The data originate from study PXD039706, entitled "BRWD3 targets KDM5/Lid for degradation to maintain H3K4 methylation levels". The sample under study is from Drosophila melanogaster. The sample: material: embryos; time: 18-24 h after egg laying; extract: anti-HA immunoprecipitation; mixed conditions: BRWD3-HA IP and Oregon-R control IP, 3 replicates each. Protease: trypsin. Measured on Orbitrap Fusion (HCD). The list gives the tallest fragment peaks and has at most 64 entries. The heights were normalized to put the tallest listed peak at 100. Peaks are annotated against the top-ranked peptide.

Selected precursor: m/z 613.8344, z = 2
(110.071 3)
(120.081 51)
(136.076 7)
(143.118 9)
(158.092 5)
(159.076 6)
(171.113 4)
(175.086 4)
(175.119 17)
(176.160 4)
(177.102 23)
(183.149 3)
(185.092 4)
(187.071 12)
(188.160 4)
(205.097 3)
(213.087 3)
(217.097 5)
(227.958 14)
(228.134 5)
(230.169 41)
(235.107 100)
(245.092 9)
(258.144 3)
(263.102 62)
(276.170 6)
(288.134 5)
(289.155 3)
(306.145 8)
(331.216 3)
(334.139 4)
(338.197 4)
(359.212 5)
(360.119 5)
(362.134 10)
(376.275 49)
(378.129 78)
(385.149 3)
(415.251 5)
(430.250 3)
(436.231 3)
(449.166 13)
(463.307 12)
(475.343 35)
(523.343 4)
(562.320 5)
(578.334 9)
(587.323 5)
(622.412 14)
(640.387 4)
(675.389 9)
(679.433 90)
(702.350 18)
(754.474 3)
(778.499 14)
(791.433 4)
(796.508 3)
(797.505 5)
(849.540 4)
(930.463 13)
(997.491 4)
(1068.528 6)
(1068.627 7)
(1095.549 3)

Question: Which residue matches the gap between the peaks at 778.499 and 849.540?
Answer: They sit 71.041 apart, and that matches alanine (A) (residue mass 71.037).

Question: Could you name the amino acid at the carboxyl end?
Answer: K, that is, lysine.

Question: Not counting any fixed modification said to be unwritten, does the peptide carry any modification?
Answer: Yes. The peptide carries the following: a TMT 6/10/11-plex tag on K9.

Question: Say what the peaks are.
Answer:
* 120.081 = Imm-F
* 143.118 = AV-CO internal
* 159.076 = DA-CO internal
* 171.113 = AV internal
* 177.102 = GF-CO internal
* 187.071 = DA internal
* 205.097 = GF internal
* 228.134 = AVG internal
* 230.169 = whole tag
* 235.107 = a2
* 245.092 = b2-H2O
* 263.102 = b2
* 334.139 = FDA internal
* 360.119 = b3-H2O
* 376.275 = y1
* 378.129 = b3
* 449.166 = b4
* 475.343 = y2
* 622.412 = y3
* 679.433 = y4
* 778.499 = y5
* 849.540 = y6

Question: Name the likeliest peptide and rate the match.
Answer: DFDAVGFVK[+229.1629]
ID confidence: 99%

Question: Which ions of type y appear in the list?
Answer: y1, y2, y3, y4, y5 and y6.

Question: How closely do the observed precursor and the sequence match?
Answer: m/z (calc) = 613.8346; error = -0.3 ppm.